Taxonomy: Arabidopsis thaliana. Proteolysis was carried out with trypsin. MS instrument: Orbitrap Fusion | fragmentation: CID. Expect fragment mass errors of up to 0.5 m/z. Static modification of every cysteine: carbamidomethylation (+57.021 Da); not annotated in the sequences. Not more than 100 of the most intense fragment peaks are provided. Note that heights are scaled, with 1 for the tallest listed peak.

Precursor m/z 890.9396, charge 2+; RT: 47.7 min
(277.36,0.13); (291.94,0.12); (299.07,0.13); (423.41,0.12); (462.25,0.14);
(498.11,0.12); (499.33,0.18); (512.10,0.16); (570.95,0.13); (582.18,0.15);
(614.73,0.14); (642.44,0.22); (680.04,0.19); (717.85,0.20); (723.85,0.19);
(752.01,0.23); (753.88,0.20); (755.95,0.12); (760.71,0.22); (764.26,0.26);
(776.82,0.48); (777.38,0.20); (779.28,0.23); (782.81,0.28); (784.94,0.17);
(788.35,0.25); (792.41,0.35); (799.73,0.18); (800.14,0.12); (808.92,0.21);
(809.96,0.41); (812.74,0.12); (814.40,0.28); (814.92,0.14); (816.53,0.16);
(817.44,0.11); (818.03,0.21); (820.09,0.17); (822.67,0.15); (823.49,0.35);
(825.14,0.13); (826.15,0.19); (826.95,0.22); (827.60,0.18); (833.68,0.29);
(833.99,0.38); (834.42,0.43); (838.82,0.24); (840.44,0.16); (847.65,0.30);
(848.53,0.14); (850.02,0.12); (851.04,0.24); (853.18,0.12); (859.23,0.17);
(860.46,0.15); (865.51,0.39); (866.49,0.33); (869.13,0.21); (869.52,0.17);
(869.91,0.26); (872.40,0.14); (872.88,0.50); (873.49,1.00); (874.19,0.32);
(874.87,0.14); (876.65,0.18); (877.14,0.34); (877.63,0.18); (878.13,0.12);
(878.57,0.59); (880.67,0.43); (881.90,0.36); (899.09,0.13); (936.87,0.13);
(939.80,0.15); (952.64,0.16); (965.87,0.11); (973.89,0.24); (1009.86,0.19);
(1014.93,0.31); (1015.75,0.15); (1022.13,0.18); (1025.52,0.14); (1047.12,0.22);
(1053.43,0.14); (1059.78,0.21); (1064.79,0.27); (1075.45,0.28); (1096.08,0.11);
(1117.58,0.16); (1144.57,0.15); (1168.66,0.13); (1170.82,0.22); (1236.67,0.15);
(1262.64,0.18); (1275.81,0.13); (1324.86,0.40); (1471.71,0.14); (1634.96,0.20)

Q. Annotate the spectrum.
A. 423.41 is y3; 865.51 is y7; 1064.79 is y9; 1324.86 is y11; 776.82 is y13++; 833.68 is y14++; 788.35 is b7; 1471.71 is b13; 1634.96 is b14

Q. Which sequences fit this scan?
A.
1. DIEVMEAKTPEDIYK - 0.99

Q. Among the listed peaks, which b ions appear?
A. b7, b13 and b14.

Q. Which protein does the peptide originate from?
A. 26S proteasome non-ATPase regulatory subunit 2 homolog A (RPN1A, Q9SIV2), residues 335 to 349 (not unique: other genes encoding it, 3).